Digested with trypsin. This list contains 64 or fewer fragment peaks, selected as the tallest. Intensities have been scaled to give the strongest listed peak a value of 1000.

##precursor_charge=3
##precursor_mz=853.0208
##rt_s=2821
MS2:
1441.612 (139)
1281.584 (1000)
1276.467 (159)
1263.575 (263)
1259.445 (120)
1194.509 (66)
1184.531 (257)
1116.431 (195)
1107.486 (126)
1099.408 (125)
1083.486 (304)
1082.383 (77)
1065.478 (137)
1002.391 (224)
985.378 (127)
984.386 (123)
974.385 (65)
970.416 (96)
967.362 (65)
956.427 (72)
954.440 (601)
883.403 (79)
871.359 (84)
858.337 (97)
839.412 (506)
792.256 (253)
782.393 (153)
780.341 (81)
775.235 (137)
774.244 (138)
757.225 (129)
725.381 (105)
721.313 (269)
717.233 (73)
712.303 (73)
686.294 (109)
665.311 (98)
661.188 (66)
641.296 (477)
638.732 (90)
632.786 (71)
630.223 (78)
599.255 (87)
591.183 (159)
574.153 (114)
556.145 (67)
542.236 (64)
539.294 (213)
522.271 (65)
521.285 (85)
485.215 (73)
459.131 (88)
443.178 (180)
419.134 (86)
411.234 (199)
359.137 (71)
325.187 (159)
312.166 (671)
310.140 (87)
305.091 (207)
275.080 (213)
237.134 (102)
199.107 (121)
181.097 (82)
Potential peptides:
  SGC(+57.02)NGDSGGPLNC(+57.02)PTEDGGWQVHGV: confident
Molecular formula: C103H153N33O40S2 | Cleavages seen: 15 of 24 | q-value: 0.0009 | Precursor neutral mass: 2556.041 Da | Order taken from the database: S1-C3, G5-D6, S7-G9, P10-L11, G19-W20, H23-V25
Matched peaks: 1281.58 y12, 312.17 y3, 954.44 y9, 839.41 y8, 641.30 y12^2, 1083.49 y10, 721.31 y13^2, 1263.58 y12-18, 1184.53 y11, 792.26 b9, 1002.39 b11, 275.08 internal-C(+57.02)N, 539.29 y5, 305.09 b3, 411.23 y4, 1116.43 b12, 443.18 internal-PTED, 591.18 b6, 325.19 internal-PLN, 1276.47 b13, 782.39 y7, 1441.61 y13, 774.24 b9-18, 775.24 b9-17, 1065.48 y10-18, 1099.41 b12-17, 984.39 b11-18, 199.11 internal-PT, 1259.45 b13-17, 574.15 b6-17, 237.13 internal-VH, 459.13 b5-17, 419.13 b4, 181.10 internal-PT-18, 883.40 y16^2, 485.22 internal-PLNC(+57.02), 712.30 y13-18^2, 632.79 y12-17^2, 359.14 internal-C(+57.02)PT, 661.19 b7-17, 522.27 y5-17